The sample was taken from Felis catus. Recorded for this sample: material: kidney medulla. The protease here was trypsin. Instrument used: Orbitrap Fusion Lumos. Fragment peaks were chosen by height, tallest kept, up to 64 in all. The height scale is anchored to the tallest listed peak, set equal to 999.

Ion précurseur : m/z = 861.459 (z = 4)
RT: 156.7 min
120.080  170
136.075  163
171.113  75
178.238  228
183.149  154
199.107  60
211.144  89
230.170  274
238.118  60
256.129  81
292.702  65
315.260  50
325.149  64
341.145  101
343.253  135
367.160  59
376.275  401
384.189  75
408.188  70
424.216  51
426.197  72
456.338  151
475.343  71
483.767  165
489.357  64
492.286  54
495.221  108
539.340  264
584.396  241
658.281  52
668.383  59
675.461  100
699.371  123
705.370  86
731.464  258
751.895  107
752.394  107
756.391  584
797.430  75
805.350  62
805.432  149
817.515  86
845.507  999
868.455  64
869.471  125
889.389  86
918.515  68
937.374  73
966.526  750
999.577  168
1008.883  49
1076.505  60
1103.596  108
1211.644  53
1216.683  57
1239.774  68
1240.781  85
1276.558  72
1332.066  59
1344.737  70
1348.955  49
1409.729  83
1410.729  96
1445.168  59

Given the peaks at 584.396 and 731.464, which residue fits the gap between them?
The residue matching the gap of 147.068 is phenylalanine (F), residue mass 147.068.

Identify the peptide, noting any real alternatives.
[+229.1629]-IIQFNPGPDQYFTLGLPTGSTPIGC[+57.0215]YK[+229.1629] (confidence 0.99)

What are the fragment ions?
- y1, 376.275
- y2, 539.340
- y3, 699.371
- y4, 756.391
- y5, 869.471
- y6, 966.526
- y6(2+), 483.767
- y11, 1409.729
- y11(2+), 705.370
- b1, 343.253
- b2, 456.338
- b3, 584.396
- b4, 731.464
- b5, 845.507
- b7, 999.577
- a1, 315.260
- a5, 817.515
- int LG, 171.113
- int LP-CO, 183.149
- int PT, 199.107
- int LP, 211.144
- int PTG-H2O, 238.118
- int PTG, 256.129
- int PDQ, 341.145
- int PGPD, 367.160
- int PGPDQ, 495.221
- int PGPDQY, 658.281
- Imm-F, 120.080
- Imm-Y, 136.075
- whole tag, 230.170
- y11+i, 1410.729